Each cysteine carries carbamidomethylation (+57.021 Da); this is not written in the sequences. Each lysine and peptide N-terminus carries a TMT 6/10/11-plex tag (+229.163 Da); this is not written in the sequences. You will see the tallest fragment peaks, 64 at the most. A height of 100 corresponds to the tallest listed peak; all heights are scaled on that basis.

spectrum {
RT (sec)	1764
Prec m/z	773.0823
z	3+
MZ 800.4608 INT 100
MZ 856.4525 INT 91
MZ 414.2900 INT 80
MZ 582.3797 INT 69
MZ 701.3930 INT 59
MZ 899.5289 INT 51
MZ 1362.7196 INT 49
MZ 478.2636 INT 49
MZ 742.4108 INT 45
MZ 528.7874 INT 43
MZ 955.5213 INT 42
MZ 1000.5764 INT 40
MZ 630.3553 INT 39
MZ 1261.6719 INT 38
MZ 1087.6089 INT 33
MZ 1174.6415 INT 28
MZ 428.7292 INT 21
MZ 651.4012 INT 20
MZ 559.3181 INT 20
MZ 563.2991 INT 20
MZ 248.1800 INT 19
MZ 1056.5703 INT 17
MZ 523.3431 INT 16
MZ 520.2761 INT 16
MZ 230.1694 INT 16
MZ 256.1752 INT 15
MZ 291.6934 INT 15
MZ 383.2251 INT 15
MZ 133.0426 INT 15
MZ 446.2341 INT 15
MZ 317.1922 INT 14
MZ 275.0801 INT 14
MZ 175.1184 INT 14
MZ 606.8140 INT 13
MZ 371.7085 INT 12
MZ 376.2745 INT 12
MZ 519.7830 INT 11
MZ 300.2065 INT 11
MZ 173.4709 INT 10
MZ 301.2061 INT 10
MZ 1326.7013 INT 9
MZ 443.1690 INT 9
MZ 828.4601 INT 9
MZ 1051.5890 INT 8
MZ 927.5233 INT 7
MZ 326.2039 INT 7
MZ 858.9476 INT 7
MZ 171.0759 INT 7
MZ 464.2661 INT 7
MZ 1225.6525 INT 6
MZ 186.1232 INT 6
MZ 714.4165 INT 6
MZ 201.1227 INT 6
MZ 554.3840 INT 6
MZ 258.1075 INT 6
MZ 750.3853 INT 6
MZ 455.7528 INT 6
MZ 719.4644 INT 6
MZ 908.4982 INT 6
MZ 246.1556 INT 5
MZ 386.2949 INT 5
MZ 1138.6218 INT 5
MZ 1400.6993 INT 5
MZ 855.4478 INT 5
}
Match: AIPACNVTSSSTVVAALEAAR
Confidence: 99%
Modified residues: only the fixed ones
Molecular formula: C95[13C]4H170N27[15N]O33S
Bonds covered: 19 of 20
Protein: Fructose-bisphosphate aldolase (CTHT_0050360, G0SD09)
Position in protein: 32-52
Protein's organism: Chaetomium thermophilum
Termini: one end was not made by the enzyme
Ion assignments: 133.0426 -> C(cam) immonium; 175.1184 -> y1; 201.1227 -> internal VT; 230.1694 -> whole tag; 246.1556 -> y2; 275.0801 -> internal CN; 301.2061 -> b1; 317.1922 -> y3; 386.2949 -> a2; 414.2900 -> b2; 443.1690 -> internal PACN; 446.2341 -> y4; 554.3840 -> a4; 559.3181 -> y5; 582.3797 -> b4; 630.3553 -> y6; 701.3930 -> y7; 714.4165 -> a5; 742.4108 -> b5; 800.4608 -> y8; 828.4601 -> a6; 856.4525 -> b6; 899.5289 -> y9; 927.5233 -> a7; 955.5213 -> b7; 1000.5764 -> y10; 1056.5703 -> b8; 1087.6089 -> y11; 1174.6415 -> y12; 1261.6719 -> y13; 1362.7196 -> y14; 1400.6993 -> b12-H2O

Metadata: Species: Thermochaetoides thermophila. Recorded for this sample: strain: CGMCC 3.17990; material: mycelium; medium: CCM medium; time: 3 days growth; temperature: 30, 50 and 55 °C mixed in one TMT set; fraction: 14. The sample was digested using trypsin. Instrument: Q Exactive Plus (fragmentation by HCD).